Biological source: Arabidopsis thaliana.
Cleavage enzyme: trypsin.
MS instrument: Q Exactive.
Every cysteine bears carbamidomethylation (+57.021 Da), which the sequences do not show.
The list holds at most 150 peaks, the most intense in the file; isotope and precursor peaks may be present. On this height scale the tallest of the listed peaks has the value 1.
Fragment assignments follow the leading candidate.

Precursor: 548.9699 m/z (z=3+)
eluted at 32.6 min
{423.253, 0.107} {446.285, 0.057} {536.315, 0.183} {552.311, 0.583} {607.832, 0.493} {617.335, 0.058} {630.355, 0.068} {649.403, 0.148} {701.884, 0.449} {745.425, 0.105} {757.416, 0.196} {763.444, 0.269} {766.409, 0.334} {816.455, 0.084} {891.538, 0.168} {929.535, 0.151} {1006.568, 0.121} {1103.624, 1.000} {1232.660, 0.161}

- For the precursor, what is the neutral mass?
  1643.888 Da, calculated as (m/z − 1.00728) × 3.

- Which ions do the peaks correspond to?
  y4 536.315 | y5 649.403 | y6 763.444 | y7 891.538 | y8 1006.568 | y9 1103.624 | y9²⁺ 552.311 | y10 1232.660 | y12²⁺ 701.884 | y13²⁺ 766.409 | y6-H2O 745.425 | y10-H2O²⁺ 607.832

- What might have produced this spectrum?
  IEAVEPDKNLITFR (prob. 99%)

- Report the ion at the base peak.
  m/z 1103.624 is identified as y9, representing the last 9 residues (PDKNLITFR), charge 1+.

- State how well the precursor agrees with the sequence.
  Calculation gives m/z 548.9700, hence an error of -0.2 ppm.

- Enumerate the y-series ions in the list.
  y4, y5, y6, y7, y8, y9, y10, y12 and y13.

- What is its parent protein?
  MLP-like protein 28 (MLP28, Q9SSK9), residues 92 to 105 (shared; other genes: 3).